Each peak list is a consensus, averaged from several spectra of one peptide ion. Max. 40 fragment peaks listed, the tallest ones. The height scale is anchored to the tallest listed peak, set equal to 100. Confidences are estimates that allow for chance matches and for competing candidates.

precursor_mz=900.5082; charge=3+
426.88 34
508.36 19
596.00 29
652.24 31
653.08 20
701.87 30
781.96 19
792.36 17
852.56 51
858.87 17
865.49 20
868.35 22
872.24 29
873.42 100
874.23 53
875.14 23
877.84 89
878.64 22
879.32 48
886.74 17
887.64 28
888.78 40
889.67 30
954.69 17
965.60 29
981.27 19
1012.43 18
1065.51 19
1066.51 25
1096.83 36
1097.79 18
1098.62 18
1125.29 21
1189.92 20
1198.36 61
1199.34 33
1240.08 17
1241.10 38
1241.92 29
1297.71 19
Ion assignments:
* 508.36 = y2 +GK(itraq8)
* 792.36 = y5 +NGL
* 1066.51 = y7 +NC(cam)
* 1297.71 = y9 +C(cam)A
* 868.35 = y13^2
* 852.56 = b2 +(itraq8)-K(itraq8)D
* 426.88 = b2^2
* 965.60 = b3 +L
* 596.00 = b5^2 +PQ
* 652.24 = b6^2 +I
* 701.87 = b7^2 +V
* 781.96 = b8^2 +C(cam)
* 954.69 = b11^2 +ANC(cam)
* 1096.83 = b14^2 +NGL
* 1125.29 = b15^2 +G
* 865.49 = b10-18^2
Candidate sequences:
1. (itraq8)-K(itraq8)DLPQIVC(cam)ANC(cam)NGLGK(itraq8) - 0.99
Mods: an iTRAQ 8-plex tag on the N-terminus, an iTRAQ 8-plex tag on K1, carbamidomethylation on C8, carbamidomethylation on C11 and an iTRAQ 8-plex tag on K16
Formula: C95[13C]21H199N32[15N]3O33S2
Theoretical neutral mass: 2698.5027 Da
Bond coverage: 10 of 15

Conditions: Material from Arabidopsis thaliana was analysed. Ions fragmented via CID. Expect fragment mass errors of up to 0.5 m/z.